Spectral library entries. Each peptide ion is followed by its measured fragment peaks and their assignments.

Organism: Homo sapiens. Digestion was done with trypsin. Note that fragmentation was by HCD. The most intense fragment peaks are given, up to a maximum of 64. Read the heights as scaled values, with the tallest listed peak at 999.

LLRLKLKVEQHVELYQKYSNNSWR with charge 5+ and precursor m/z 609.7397
- 101.071 <89> "Imm-Q"
- 103.021 <78>
- 110.071 <210> "Imm-H"
- 129.102 <632>
- 136.075 <538> "Imm-Y"
- 160.042 <235>
- 175.119 <128> "y(1)"
- 176.020 <360>
- 178.053 <999>
- 187.042 <123>
- 194.030 <175>
- 201.123 <90> "int. VE-CO"
- 203.018 <121>
- 205.035 <80>
- 210.025 <390>
- 212.041 <204>
- 229.117 <79> "int. VE"
- 240.133 <102>
- 244.063 <117>
- 260.040 <261>
- 262.076 <208>
- 264.035 <81>
- 278.055 <134>
- 292.129 <103> "int. YQ"
- 296.044 <77>
- 355.068 <126>
- 361.197 <91> "y(2)"
- 369.269 <95> "b(6)^2+"
- 398.058 <134>
- 416.067 <103>
- 433.320 <71> "b(7)^2+"
- 438.618 <90>
- 444.293 <376>
- 448.228 <126> "y(3)"
- 453.625 <130> "b(11)^3+"
- 455.086 <76>
- 477.317 <132>
- 486.646 <113> "b(12)^3+"
- 487.316 <76>
- 529.661 <214> "b(13)^3+"
- 547.373 <71> "b(9)^2+"
- 562.269 <147> "y(4)"
- 567.084 <74>
- 567.358 <100> "b(14)^3+"
- 606.537 <90>
- 606.737 <71>
- 611.401 <80> "b(10)^2+"
- 624.456 <162> "b(5)"
- 665.935 <91>
- 671.420 <85> "b(11)-NH3^2+"
- 673.318 <72> "y(10)^2+"
- 676.316 <152> "y(5)"
- 679.932 <507> "b(11)^2+"
- 729.466 <74> "b(12)^2+"
- 729.854 <97> "y(11)^2+"
- 763.345 <422> "y(6)"
- 785.372 <76> "y(12)-H2O^2+"
- 794.367 <148> "y(12)^2+"
- 850.529 <77> "b(14)^2+"
- 851.032 <108> "b(14)^2+ 13C"
- 926.407 <379> "y(7)"
- 932.056 <71> "b(15)^2+"
- 1054.503 <155> "y(8)"
- 1055.489 <79>
Confidence: very strong, 99%